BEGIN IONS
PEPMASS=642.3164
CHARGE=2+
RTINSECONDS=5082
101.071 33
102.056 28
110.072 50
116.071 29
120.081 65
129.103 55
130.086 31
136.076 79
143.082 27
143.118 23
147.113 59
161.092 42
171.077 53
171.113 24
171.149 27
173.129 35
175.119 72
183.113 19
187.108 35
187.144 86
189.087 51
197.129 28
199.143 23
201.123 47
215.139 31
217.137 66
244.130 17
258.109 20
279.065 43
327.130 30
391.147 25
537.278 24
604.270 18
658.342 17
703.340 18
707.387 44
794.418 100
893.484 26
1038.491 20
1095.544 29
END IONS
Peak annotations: y1 +R = 175.12; y4 +FTN = 537.28; y6 +GL = 707.39; y7 +S = 794.42; y8 +V = 893.48; y10 +SD = 1095.54; b2 +ST = 189.09; b4 +SD = 391.15; b2-18 = 171.08; b3-18 = 258.11; a2 = 161.09; int VSG = 244.13; F immonium = 120.08
Potential peptides:
  STSDVSGLFTNR - almost certain
Elemental formula: C53H86N16O21
Theoretical neutral mass: 1282.6153 Da
Precursor mass error: +2.3 ppm
Cleavages seen: 6 of 11
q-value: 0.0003
From protein: DOMON domain-containing protein (C13B4.1, A0A486WXC8)
Taxon: Caenorhabditis elegans
Order not shown by the fragments: S1-T2, S3-D4, G7-L8, F9-N11

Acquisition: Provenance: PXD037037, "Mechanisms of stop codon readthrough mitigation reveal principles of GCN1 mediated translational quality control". The study covers Caenorhabditis elegans and Homo sapiens. The digesting enzyme was trypsin. The spectra come from Q Exactive HF, and fragmentation was by HCD.